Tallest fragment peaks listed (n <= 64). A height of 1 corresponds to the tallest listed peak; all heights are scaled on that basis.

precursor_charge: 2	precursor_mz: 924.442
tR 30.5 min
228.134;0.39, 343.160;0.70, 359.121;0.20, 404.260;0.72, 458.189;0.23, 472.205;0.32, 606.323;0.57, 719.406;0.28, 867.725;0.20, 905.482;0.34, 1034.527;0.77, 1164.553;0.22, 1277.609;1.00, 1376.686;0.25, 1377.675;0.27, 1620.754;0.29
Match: INDEVNEEWISDKTR
Estimated confidence: 99%
Not ruled out: none
Modified residues: none; Theoretical neutral mass: 1846.8697 Da; Matched intensity: 90%; Bond coverage: 9 of 14; Source protein: NADH-quinone oxidoreductase (nuoG, A0A0H3C8S6); Species: Caulobacter vibrioides; Neutral mass: 1846.869 Da; Order not fixed by the main ion series: I1-N2, N6-E7, S11-D12, K13-R15
Peak assignments: y3+ at 404.260, y5+ at 606.323, y6+ at 719.406, y7+ at 905.482, y8+ at 1034.527, y10+ at 1277.609, y11+ at 1376.686, y13+ at 1620.754, b2+ at 228.134, b3+ at 343.160, b4+ at 472.205, int NDE at 359.121, int NDEV at 458.189

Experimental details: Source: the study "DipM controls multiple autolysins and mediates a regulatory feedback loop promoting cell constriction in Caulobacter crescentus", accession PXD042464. The specimen is from Caulobacter vibrioides. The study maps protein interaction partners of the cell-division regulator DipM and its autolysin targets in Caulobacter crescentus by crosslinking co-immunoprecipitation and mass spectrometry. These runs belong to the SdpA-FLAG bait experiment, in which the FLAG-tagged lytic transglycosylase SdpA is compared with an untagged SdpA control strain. Experimental condition: strain: NA1000 derivative; material: cells; extract: anti-FLAG co-immunoprecipitation after formaldehyde crosslinking. The proteins underwent trypsin digestion. The mass spectrometer used was Q Exactive Plus, with HCD as the fragmentation method.